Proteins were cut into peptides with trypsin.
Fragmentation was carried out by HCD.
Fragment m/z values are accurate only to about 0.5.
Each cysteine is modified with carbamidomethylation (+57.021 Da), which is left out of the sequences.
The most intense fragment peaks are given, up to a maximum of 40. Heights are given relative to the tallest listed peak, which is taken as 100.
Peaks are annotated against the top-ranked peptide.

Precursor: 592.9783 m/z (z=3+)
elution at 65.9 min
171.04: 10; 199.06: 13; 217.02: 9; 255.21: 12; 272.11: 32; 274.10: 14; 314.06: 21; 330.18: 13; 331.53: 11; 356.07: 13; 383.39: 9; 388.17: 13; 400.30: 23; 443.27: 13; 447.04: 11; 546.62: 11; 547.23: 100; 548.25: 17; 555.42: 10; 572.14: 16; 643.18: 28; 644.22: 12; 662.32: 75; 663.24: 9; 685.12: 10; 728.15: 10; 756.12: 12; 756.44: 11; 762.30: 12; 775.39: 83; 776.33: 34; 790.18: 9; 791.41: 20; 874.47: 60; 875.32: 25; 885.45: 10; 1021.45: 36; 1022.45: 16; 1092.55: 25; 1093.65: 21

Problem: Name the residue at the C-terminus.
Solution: The residue is arginine (R).

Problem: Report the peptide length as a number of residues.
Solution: 15 residues.

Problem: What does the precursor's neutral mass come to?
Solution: That works out to 1775.913 Da: (m/z − 1.00728) × 3.

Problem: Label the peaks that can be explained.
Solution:
- y2, 272.11
- y3, 400.30
- y4, 547.23
- y4^2, 274.10
- y5, 662.32
- y5^2, 331.53
- y6, 775.39
- y6^2, 388.17
- y7, 874.47
- y8, 1021.45
- y9, 1092.55
- y9^2, 546.62
- y14^3, 555.42
- b6, 685.12
- b8-H2O^2, 443.27
- y4 iso1, 548.25
- y5 iso1, 663.24
- y6 iso1, 776.33
- y7 iso1, 875.32
- y8 iso1, 1022.45
- y9 iso1, 1093.65

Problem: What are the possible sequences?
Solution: LPTDEEAFVIDFKPR
Estimated confidence: secure

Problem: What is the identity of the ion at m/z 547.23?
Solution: Peak m/z 547.23 -> y4: the last 4 residues (FKPR), charge 1+.

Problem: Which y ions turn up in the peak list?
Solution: y2, y3, y4, y5, y6, y7, y8, y9 and y14.

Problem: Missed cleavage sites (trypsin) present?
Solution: No missed cleavages.

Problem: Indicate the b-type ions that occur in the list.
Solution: b6.